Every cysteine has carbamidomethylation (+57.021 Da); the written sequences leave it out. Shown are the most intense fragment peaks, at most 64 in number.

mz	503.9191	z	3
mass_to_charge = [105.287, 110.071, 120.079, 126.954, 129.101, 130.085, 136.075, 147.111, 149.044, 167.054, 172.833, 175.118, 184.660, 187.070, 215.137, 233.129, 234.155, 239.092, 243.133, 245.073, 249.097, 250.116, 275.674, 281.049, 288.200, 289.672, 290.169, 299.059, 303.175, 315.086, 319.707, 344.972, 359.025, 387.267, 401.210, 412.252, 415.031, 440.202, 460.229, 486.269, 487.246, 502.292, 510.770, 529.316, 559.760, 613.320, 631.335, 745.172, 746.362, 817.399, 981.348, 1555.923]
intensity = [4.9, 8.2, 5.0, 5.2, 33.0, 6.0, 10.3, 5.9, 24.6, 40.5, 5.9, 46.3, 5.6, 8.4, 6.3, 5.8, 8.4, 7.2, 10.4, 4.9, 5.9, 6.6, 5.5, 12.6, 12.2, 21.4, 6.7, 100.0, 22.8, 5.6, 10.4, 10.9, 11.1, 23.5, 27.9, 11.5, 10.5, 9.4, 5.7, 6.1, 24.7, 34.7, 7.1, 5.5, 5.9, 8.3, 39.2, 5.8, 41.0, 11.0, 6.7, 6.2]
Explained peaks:
| m/z | ion |
|---|---|
| 175.12 | y1 |
| 746.36 | y6 |
| 631.34 | y5 |
| 502.29 | y4 |
| 387.27 | y3 |
| 288.20 | y2 |
| 817.40 | y7 |
| 440.20 | b7²⁺ |
| 234.16 | b4-H3PO4²⁺ |
| 613.32 | y5-H2O |
Best hit: KRLS(+79.97)QADEDVIR
Probability correct: 0.99
PTMs: phosphorylation on S4 | Molecular formula: C59H105N20O24P | Error: +0.4 ppm | Matched intensity: 30% | Bonds covered: 7 of 11

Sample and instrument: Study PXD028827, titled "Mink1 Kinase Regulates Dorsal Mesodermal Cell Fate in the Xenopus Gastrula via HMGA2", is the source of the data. Derived from Xenopus tropicalis. The sample: material: whole embryo lysate, soluble fraction; genotype: wild type; treatment: uninjected control; time: stage 12. The peptides were measured on LTQ Orbitrap Elite.